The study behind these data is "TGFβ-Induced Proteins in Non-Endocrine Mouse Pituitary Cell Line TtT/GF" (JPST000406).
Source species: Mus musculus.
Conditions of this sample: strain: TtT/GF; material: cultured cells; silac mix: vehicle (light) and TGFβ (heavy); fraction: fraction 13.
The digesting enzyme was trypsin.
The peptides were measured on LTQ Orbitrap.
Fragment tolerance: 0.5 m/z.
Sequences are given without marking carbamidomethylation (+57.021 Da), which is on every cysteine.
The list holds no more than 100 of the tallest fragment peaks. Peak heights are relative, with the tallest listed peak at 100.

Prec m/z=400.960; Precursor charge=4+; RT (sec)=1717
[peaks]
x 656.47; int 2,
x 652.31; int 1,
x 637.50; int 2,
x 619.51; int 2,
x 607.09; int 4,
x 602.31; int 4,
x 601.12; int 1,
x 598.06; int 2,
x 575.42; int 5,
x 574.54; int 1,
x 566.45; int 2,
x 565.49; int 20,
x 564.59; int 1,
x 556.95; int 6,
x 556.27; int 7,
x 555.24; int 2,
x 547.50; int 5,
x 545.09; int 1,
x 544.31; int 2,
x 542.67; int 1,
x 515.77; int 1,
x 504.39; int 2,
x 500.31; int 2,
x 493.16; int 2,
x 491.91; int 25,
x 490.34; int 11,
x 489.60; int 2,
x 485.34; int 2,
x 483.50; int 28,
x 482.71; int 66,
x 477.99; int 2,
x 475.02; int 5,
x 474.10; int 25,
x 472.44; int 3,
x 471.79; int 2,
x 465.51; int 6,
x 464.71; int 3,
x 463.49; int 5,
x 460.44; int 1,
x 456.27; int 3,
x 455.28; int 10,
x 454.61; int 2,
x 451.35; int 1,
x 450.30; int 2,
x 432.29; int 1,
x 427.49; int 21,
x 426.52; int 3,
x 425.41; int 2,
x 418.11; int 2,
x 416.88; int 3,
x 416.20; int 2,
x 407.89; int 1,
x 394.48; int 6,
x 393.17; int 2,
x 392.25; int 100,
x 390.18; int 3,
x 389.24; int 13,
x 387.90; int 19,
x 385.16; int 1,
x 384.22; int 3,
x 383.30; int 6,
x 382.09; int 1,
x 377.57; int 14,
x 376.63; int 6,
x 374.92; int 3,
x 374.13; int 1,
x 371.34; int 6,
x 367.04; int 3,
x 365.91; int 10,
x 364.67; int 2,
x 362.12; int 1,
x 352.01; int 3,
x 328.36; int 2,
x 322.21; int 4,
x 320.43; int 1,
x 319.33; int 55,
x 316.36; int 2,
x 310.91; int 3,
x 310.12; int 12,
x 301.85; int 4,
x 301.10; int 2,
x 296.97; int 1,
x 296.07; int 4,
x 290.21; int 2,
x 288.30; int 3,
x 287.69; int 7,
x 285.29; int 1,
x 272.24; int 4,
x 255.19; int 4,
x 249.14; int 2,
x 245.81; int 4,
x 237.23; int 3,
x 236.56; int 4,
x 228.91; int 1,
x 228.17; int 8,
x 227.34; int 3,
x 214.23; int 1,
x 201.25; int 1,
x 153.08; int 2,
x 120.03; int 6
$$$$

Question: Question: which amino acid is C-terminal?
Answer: Lysine, K.

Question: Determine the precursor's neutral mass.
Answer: In daltons, 1599.811, from (m/z − 1.00728) × 4.

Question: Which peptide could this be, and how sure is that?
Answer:
1) K[+6.0201]HEAFETDFTVHK[+6.0201] (0.99)

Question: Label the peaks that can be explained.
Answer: 120.03 F immonium, 310.12 b5^2, 319.33 y5^2, 365.91 b6-18^2, 377.57 y9^3, 389.24 y3, 390.18 y3+i, 427.49 y7^2, 455.28 b4-17, 456.27 b4-17+i, 474.10 b8-18^2 or b8-17^2, 482.71 b8^2, 490.34 y4, 491.91 y8^2, 565.49 y9^2, 637.50 y5